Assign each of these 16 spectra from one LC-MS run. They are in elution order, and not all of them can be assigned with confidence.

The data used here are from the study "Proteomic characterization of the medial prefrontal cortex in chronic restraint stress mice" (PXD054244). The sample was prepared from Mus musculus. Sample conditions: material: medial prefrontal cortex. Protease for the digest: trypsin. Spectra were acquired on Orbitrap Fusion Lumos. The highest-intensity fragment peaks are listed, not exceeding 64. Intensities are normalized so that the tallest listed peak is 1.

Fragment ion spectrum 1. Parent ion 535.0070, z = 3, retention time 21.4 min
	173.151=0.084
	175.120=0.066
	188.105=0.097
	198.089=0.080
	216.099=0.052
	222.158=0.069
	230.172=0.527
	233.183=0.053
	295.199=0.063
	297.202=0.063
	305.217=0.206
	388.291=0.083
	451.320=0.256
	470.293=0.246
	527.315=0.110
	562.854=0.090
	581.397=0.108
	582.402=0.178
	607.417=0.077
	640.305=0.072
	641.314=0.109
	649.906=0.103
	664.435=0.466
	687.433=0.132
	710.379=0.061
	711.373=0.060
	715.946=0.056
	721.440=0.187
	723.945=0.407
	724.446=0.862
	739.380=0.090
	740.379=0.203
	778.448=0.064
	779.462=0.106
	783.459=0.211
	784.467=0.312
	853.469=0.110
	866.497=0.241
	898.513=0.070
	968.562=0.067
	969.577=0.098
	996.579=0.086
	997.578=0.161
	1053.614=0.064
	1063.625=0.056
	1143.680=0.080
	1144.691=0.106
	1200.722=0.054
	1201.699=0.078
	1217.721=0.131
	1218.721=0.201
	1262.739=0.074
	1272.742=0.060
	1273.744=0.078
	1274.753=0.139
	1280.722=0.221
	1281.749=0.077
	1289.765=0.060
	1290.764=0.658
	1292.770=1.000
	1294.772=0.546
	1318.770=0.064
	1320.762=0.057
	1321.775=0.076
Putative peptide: (tmtpro)-K(tmtpro)SDGGVK(tmtpro) (prob. 99%)
Identified fragments:
mz,ion
451.320,y1
607.417,y3
664.435,y4
779.462,y5
866.497,y6
470.293,b3^2
996.579,b4
1053.614,b5
527.315,b5^2
305.217,whole tag

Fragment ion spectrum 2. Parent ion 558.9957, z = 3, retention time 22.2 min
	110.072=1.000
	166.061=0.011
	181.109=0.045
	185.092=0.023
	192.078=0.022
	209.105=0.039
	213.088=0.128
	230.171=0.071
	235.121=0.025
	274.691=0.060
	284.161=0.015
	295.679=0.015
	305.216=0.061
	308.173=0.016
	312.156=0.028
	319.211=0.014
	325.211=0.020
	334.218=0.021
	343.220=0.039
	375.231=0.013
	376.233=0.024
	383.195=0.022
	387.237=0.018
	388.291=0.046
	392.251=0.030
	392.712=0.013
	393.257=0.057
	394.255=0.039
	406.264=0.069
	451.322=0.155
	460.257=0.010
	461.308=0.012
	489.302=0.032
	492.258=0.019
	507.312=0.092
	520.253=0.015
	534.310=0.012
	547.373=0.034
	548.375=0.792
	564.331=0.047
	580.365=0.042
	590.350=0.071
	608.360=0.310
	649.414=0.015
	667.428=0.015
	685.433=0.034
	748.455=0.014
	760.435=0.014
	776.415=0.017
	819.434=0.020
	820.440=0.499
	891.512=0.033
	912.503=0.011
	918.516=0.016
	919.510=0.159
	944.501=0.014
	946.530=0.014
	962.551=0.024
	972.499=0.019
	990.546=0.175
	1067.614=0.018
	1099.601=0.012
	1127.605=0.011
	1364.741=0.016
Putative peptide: (tmtpro)-TTTPDVAHPK(tmtpro) (prob. 99%)
Identified fragments:
mz,ion
451.322,y1
548.375,y2
274.691,y2^2
685.433,y3
343.220,y3^2
1067.614,y7
534.310,y7^2
406.264,b1
507.312,b2
608.360,b3
820.440,b5
919.510,b6
990.546,b7
1127.605,b8
667.428,y3-H2O
489.302,b2-H2O
590.350,b3-H2O
580.365,a3
891.512,a6
962.551,a7
181.109,internal AH-CO
185.092,internal PD-CO
209.105,internal AH
213.088,internal PD
235.121,internal HP
308.173,internal VAH
312.156,internal PDV
383.195,internal PDVA
520.253,internal PDVAH
110.072,imm H
305.216,whole tag

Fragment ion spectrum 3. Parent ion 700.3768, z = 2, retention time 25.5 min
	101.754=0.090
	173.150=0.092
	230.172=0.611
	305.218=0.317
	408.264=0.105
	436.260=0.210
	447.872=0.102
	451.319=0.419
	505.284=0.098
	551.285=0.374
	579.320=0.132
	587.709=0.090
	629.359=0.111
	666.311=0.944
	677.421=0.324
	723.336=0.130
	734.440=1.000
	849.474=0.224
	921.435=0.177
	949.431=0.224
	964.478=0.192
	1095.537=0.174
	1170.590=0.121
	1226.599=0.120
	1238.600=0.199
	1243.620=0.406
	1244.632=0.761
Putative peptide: (tmtpro)-MDDGPEK(tmtpro) (prob. 98%)
Identified fragments:
mz,ion
451.319,y1
677.421,y3
734.440,y4
849.474,y5
436.260,b1
551.285,b2
666.311,b3
723.336,b4
949.431,b6
408.264,a1
921.435,a6
305.218,whole tag

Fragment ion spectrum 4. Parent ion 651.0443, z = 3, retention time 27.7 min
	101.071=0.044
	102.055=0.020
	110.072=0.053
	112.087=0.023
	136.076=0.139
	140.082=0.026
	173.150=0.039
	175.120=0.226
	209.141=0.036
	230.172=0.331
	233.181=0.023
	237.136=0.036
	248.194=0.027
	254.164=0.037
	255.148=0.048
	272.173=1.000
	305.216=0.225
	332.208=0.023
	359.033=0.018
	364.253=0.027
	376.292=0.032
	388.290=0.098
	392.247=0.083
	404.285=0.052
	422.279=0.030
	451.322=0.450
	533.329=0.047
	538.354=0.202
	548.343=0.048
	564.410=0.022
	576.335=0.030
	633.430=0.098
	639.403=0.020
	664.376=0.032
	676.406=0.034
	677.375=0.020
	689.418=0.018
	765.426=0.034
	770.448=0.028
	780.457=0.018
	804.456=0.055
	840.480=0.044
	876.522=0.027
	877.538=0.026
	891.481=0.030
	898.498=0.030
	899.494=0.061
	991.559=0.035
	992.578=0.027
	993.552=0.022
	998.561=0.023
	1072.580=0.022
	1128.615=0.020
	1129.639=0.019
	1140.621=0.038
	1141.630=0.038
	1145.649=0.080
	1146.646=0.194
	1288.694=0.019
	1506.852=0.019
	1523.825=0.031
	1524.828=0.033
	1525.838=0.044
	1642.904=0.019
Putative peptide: (tmtpro)-SPSIDSIQK(tmtpro)DPR (prob. 99%)
Identified fragments:
mz,ion
175.120,y1
272.173,y2
392.247,b1
576.335,b3
689.418,b4
891.481,b6
840.480,b10^2
254.164,y2-H2O
255.148,y2-NH3
364.253,a1
548.343,a3
101.071,imm Q
112.087,imm R-NH3
305.216,whole tag

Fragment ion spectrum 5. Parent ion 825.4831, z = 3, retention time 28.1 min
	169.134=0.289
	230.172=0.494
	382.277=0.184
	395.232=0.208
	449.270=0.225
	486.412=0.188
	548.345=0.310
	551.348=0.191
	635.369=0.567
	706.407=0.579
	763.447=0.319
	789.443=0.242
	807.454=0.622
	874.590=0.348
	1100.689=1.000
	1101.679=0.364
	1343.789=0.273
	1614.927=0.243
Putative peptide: (tmtpro)-GSVSATPVQGSVPEGK(tmtpro)PIR (prob. 90%)
Identified fragments:
mz,ion
874.590,y5
1100.689,y7
1343.789,y10
449.270,b2
548.345,b3
635.369,b4
706.407,b5
807.454,b6
789.443,b6-H2O

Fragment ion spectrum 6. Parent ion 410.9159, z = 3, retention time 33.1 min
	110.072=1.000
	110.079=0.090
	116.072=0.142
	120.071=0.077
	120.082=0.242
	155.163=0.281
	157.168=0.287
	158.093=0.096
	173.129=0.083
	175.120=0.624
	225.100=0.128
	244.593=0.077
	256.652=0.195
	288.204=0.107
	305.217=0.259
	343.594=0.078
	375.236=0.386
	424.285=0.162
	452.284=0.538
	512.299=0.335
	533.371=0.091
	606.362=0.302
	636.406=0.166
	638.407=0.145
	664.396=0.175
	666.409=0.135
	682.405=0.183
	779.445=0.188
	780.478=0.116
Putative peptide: (tmtpro)-FPGIHSLR (prob. 99%)
Identified fragments:
mz,ion
175.120,y1
288.204,y2
375.236,y3
512.299,y4
256.652,y4^2
682.405,y6
452.284,b1
606.362,b3
158.093,y1-NH3
664.396,y6-H2O
424.285,a1
225.100,internal HS
110.072,imm H
120.082,imm F
305.217,whole tag

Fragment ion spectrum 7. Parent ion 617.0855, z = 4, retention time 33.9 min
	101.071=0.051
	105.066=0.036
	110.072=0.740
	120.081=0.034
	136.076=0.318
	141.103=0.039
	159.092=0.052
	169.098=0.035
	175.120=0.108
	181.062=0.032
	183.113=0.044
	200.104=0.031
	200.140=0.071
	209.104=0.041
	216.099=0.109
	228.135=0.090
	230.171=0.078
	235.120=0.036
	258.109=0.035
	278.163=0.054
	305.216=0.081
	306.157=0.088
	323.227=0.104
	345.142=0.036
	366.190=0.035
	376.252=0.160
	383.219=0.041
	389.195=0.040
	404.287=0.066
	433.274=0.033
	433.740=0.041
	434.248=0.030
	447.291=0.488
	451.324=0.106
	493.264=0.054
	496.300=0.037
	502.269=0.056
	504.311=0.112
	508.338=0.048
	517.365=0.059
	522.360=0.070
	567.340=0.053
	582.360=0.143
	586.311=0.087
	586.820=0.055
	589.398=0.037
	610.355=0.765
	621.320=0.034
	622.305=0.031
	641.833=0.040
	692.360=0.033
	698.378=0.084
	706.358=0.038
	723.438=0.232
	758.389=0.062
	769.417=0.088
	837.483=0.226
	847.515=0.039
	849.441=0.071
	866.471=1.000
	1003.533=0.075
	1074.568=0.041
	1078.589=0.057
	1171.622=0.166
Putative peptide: (tmtpro)-AAYLNLSQEPAHPAMALHAR (prob. 99%)
Identified fragments:
mz,ion
175.120,y1
383.219,y3
496.300,y4
567.340,y5
698.378,y6
769.417,y7
866.471,y8
433.740,y8^2
1003.533,y9
502.269,y9^2
1074.568,y10
1171.622,y11
586.311,y11^2
758.389,y14^2
376.252,b1
447.291,b2
610.355,b3
723.438,b4
837.483,b5
366.190,y3-NH3
849.441,y8-NH3
641.833,y12-H2O^2
706.358,y13-NH3^2
582.360,a3
141.103,internal PA-CO
169.098,internal PA
200.140,internal LN-CO
209.104,internal AH
216.099,internal SQ
228.135,internal LN
235.120,internal HP
258.109,internal QE
306.157,internal PAH
345.142,internal SQE
621.320,internal PAMALH
101.071,imm Q
110.072,imm H
136.076,imm Y
305.216,whole tag

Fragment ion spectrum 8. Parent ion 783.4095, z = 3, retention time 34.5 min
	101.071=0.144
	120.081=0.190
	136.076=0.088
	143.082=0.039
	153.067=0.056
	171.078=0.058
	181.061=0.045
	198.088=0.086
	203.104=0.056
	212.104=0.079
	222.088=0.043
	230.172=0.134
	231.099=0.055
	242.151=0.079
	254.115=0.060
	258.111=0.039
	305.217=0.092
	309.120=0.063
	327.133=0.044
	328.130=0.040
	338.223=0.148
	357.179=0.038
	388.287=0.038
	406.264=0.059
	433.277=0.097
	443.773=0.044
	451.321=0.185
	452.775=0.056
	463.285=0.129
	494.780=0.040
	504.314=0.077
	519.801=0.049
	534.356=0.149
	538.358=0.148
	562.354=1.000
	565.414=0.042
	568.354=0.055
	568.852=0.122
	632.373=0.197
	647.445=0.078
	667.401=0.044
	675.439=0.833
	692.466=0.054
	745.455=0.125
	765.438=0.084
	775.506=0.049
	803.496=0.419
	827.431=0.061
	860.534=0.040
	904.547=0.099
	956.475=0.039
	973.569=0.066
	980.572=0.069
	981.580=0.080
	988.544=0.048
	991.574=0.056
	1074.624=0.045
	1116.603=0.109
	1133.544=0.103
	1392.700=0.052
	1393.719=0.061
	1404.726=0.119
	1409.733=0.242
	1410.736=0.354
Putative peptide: (tmtpro)-QAQLQDAGIYEC(cam)ESK(tmtpro) (prob. 99%)
Identified fragments:
mz,ion
451.321,y1
538.358,y2
667.401,y3
827.431,y4
956.475,y5
433.277,b1
504.314,b2
632.373,b3
745.455,b4
988.544,b6
1116.603,b8
101.071,imm Q
136.076,imm Y
305.217,whole tag

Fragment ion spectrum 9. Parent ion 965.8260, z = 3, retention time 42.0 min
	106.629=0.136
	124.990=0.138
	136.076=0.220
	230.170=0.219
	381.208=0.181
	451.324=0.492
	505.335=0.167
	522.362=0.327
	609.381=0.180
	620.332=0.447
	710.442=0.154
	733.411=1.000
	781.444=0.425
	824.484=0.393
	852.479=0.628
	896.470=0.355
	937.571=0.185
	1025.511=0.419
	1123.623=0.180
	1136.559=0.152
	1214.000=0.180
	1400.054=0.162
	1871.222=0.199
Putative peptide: (tmtpro)-DEAIYEC(cam)TATNSLGEINTSAK(tmtpro) (prob. 99%)
Identified fragments:
mz,ion
451.324,y1
522.362,y2
710.442,y4
824.484,y5
937.571,y6
1123.623,y8
620.332,b3
733.411,b4
896.470,b5
1025.511,b6
505.335,y2-NH3
136.076,imm Y

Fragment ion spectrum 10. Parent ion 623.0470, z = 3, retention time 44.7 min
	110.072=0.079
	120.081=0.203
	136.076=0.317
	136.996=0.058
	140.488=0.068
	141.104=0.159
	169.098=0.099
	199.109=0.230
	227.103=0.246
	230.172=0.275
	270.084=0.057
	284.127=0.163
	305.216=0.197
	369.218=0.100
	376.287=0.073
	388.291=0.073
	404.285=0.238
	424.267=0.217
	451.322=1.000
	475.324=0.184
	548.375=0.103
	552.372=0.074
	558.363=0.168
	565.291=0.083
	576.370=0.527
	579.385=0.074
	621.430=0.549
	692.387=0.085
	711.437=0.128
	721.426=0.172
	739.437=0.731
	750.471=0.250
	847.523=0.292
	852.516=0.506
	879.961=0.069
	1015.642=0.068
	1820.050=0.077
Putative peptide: (tmtpro)-VATYLPAPEGLK(tmtpro) (prob. 99%)
Identified fragments:
mz,ion
451.322,y1
621.430,y3
750.471,y4
847.523,y5
424.267,y5^2
404.285,b1
475.324,b2
576.370,b3
739.437,b4
852.516,b5
558.363,b3-H2O
721.426,b4-H2O
376.287,a1
548.375,a3
711.437,a4
141.104,internal PA-CO
169.098,internal PA
199.109,internal PE-CO
227.103,internal PE
284.127,internal PEG
136.076,imm Y
305.216,whole tag

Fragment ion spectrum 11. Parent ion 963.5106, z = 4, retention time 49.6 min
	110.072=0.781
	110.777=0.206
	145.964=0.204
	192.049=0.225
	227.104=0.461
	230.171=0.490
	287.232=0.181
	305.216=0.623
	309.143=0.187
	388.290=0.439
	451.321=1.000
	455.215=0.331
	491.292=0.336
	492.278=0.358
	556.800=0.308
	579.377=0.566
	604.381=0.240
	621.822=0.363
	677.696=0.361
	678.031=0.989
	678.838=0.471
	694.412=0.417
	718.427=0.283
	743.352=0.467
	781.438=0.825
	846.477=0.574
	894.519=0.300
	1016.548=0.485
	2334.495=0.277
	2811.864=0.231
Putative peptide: (tmtpro)-WINAGHEEDELK(tmtpro)PFVEPELDISDQK(tmtpro) (prob. 90%)
Identified fragments:
mz,ion
451.321,y1
579.377,y2
694.412,y3
781.438,y4
894.519,y5
491.292,b1
604.381,b2
718.427,b3
846.477,b5
492.278,b6^2
556.800,b7^2
678.838,b9^2
743.352,b10^2
677.696,b12^3
227.104,internal EP
455.215,internal VEPE
110.072,imm H
305.216,whole tag

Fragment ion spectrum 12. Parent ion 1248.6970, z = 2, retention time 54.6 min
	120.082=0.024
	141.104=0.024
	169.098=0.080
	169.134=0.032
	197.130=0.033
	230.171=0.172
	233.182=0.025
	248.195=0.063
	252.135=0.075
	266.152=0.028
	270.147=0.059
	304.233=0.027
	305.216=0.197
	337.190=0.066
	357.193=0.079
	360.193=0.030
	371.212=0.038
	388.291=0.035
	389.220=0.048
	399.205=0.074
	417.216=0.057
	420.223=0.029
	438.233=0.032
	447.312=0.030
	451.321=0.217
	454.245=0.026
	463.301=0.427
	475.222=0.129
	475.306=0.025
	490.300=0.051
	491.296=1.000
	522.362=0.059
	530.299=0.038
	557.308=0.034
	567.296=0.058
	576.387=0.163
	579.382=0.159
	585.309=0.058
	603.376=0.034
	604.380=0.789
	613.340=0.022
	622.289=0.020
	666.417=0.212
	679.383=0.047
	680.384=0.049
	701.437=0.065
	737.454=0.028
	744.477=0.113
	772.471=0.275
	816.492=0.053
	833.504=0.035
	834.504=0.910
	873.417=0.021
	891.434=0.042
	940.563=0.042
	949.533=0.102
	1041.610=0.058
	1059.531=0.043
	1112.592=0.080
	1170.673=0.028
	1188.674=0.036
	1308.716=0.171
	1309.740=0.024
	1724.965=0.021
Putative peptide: (tmtpro)-WLPAPATFPVYDPASGAK(tmtpro) (prob. 99%)
Identified fragments:
mz,ion
451.321,y1
522.362,y2
579.382,y3
666.417,y4
737.454,y5
834.504,y6
949.533,y7
1112.592,y8
1308.716,y10
491.296,b1
604.380,b2
701.437,b3
772.471,b4
940.563,b6
1041.610,b7
1188.674,b8
816.492,y6-H2O
1170.673,b8-H2O
463.301,a1
576.387,a2
744.477,a4
141.104,internal PA-CO
169.098,internal PA
169.134,internal PV-CO
197.130,internal PV
252.135,internal PAT-H2O
266.152,internal PAP
270.147,internal PAT
337.190,internal PAPA
360.193,internal PVY
417.216,internal PATF
438.233,internal PAPAT
475.222,internal PVYD
585.309,internal PAPATF
613.340,internal PATFPV
120.082,imm F
305.216,whole tag

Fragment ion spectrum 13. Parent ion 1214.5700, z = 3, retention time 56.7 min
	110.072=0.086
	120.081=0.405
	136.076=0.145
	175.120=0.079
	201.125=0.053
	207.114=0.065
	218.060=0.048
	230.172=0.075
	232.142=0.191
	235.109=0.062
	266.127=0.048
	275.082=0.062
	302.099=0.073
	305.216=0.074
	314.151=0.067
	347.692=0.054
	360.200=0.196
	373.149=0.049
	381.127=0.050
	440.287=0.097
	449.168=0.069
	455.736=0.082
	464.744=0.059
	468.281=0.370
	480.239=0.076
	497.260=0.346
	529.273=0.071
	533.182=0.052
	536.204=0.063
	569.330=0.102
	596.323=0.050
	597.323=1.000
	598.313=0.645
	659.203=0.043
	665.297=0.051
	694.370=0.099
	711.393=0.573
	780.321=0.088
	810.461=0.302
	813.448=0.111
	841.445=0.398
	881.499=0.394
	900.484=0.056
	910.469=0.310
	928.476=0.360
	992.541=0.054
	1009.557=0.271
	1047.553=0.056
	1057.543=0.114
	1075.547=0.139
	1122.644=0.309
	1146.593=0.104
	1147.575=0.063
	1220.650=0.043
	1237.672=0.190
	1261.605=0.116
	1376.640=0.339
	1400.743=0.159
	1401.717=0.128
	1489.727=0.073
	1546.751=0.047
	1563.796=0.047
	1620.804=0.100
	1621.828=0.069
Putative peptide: (tmtpro)-YEPFSFADDIGSNNC(cam)GYYDLQAVLTHQGR (prob. 99%)
Identified fragments:
mz,ion
175.120,y1
232.142,y2
360.200,y3
497.260,y4
598.313,y5
711.393,y6
810.461,y7
881.499,y8
1009.557,y9
1122.644,y10
1237.672,y11
1400.743,y12
1563.796,y13
468.281,b1
597.323,b2
694.370,b3
841.445,b4
928.476,b5
1075.547,b6
1146.593,b7
1261.605,b8
1376.640,b9
1489.727,b10
1546.751,b11
992.541,y9-NH3
1220.650,y11-NH3
910.469,b5-H2O
1057.543,b6-H2O
440.287,a1
569.330,a2
813.448,a4
900.484,a5
1047.553,a6
207.114,internal FS-CO
218.060,internal C(cam)G
235.109,internal FS
266.127,internal HQ
275.082,internal NC(cam)
302.099,internal ADD
373.149,internal GSNN
381.127,internal C(cam)GY
449.168,internal FADD
665.297,internal PFSFAD
110.072,imm H
120.081,imm F
136.076,imm Y
305.216,whole tag

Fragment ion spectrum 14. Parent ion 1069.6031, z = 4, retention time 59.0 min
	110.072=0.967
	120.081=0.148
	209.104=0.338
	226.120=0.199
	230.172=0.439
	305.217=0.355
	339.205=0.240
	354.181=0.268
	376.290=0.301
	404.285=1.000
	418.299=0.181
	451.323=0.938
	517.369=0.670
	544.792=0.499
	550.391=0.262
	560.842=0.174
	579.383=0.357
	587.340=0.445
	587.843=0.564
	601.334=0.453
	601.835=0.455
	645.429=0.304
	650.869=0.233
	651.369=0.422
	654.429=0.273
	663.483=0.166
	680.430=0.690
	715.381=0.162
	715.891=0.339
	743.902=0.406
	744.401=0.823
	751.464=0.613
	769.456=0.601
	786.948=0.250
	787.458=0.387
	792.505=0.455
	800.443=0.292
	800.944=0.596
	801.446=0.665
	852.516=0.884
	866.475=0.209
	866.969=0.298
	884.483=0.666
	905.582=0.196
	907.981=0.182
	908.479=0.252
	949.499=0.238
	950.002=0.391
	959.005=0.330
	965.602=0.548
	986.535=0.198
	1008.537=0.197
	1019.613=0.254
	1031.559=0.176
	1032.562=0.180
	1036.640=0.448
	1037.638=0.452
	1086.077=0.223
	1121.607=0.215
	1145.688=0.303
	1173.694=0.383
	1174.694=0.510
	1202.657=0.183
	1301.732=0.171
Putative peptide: (tmtpro)-LQVFLNTYGIQTQTPQQVEPIQIWPQQELVK(tmtpro) (prob. 90%)
Identified fragments:
mz,ion
451.323,y1
550.391,y2
663.483,y3
1145.688,y7
418.299,b1
645.429,b3
792.505,b4
905.582,b5
1019.613,b6
120.081,imm F
305.217,whole tag

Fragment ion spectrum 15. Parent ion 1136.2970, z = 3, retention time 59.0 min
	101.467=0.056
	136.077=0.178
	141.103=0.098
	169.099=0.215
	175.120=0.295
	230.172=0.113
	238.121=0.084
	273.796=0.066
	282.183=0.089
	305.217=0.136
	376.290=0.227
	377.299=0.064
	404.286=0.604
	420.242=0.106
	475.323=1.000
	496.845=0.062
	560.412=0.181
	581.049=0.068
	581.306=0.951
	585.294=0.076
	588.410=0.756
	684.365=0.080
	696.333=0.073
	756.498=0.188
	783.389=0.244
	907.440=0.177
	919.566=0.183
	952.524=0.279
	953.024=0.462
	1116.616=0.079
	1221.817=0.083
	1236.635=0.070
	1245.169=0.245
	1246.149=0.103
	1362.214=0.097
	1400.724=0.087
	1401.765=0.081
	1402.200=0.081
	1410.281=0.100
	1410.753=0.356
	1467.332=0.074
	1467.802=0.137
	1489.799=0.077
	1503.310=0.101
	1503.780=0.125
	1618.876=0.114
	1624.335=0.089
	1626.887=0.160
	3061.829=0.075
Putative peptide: (tmtpro)-VALPAYPASLTDVSLVLSELRPNDSGVYR (prob. 90%)
Identified fragments:
mz,ion
175.120,y1
581.306,y5
696.333,y6
907.440,y8
952.524,y17^2
404.286,b1
475.323,b2
588.410,b3
756.498,b5
919.566,b6
376.290,a1
560.412,a3
141.103,internal PA-CO
169.099,internal PA
282.183,internal ALP
585.294,internal PASLTD
136.077,imm Y
305.217,whole tag
953.024,y17^2 M+1

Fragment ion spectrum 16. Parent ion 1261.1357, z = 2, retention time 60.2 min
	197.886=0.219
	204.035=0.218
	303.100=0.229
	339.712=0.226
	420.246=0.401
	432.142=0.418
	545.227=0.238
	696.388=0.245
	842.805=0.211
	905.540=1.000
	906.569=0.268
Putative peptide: (ac)-MEELDC(cam)EPAVTWIPGVNSK(tmtpro) (prob. 60%)
Identified fragments:
mz,ion
905.540,y6
303.100,b2
432.142,b3
545.227,b4